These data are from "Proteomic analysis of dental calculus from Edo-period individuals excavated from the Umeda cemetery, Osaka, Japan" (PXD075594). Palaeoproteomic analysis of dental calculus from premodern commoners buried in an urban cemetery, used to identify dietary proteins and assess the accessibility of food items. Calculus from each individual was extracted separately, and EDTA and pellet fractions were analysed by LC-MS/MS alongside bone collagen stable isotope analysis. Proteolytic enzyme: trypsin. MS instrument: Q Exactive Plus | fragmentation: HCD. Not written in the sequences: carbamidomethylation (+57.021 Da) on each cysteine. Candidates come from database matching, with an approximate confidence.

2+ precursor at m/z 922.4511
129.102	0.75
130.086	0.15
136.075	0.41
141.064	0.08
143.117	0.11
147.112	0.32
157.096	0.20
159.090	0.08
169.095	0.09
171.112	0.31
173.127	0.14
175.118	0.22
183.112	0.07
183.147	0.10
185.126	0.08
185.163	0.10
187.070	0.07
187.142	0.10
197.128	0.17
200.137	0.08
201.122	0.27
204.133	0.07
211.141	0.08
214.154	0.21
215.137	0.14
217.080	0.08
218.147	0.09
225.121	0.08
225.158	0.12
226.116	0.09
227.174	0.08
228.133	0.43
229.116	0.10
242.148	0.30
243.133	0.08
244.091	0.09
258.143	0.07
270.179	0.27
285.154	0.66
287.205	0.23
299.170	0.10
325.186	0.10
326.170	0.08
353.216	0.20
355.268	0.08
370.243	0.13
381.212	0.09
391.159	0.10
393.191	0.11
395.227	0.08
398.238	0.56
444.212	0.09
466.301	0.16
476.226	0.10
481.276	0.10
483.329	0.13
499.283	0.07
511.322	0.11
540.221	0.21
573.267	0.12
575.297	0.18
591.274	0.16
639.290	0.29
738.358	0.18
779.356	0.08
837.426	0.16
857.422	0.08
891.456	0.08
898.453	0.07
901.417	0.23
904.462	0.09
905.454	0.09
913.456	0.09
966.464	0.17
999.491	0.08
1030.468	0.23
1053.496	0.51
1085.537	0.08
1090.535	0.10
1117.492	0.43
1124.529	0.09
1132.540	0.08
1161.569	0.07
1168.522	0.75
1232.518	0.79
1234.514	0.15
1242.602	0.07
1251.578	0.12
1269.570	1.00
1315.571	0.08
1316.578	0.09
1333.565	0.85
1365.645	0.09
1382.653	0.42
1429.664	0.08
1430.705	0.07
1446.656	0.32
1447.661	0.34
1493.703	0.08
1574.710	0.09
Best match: IGVQLTDSEYVVM(ox)SMR
ID confidence: 0.80
Lower-ranked matches: LGVQLTDSEYVVM(ox)SMR, 0.15
I/L variants: identical fragment masses.
Measured neutral mass: 1842.888 Da
Explained peaks for the first candidate: immonium Y (136.075), a2 (143.117), b2 (171.112), y1 (175.118), b3 (270.179), internal GVQ (285.154), a4 (370.243), b4-NH3 (381.212), y3 (393.191), b4 (398.238), y4-CH4SO (476.226), a5 (483.329), b5 (511.322), y4 (540.221), y5-CH4SO (575.297), y5 (639.290), y6 (738.358), y7-CH4SO (837.426), y7 (901.417), y8-CH4SO (966.464), y8 (1030.468), y9-CH4SO (1053.496), y9 (1117.492), y10-CH4SO (1168.522), y10 (1232.518), y11-CH4SO (1269.570), y11-H2O (1315.571), y11-H2O isotope (1316.578), y11 (1333.565), y12-CH4SO (1382.653), y12 (1446.656), y12 isotope (1447.661), y13 (1574.710)